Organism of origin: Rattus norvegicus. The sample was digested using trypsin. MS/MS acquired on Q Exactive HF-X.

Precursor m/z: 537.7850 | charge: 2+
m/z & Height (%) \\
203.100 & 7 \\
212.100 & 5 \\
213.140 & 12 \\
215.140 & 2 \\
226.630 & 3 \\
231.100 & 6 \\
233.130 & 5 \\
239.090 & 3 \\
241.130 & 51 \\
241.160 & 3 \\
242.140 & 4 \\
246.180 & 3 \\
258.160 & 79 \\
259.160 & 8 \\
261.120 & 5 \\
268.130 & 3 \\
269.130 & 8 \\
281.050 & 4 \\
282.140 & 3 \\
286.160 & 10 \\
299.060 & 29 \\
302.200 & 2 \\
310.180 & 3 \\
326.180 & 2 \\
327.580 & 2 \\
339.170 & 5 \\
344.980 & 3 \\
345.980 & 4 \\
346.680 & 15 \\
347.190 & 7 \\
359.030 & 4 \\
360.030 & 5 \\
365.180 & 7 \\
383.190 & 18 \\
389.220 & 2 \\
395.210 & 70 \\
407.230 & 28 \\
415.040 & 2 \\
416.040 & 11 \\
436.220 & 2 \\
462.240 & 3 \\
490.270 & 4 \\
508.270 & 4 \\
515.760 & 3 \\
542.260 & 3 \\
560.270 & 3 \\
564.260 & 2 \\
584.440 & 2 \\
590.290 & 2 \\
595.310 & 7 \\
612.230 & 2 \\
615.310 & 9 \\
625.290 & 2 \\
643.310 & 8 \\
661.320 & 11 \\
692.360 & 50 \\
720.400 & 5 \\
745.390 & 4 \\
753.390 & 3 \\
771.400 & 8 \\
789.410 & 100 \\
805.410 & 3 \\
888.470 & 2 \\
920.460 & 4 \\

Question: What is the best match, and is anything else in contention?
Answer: WVPPSTPYK 0.99

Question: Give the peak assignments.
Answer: 258.160 a(2), 286.160 b(2), 310.180 y(2), 346.680 y(6)^2, 383.190 internal PPST, 389.220 y(3)-18, 395.210 y(7)^2, 407.230 y(3), 490.270 y(4)-18, 508.270 y(4), 595.310 y(5), 643.310 internal PPSTPY, 692.360 y(6), 771.400 y(7)-18, 789.410 y(7), 888.470 y(8)

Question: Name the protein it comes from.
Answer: NADH dehydrogenase [ubiquinone] 1 alpha subcomplex subunit 12 (Ndufa12, F1LXA0), residues 141 to 149; number of other genes with the same peptide: 1.

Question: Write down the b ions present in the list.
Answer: b2.

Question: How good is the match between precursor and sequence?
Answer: Calculated m/z 537.7846 implies an error of +0.8 ppm.

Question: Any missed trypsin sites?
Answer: Missed cleavages: none.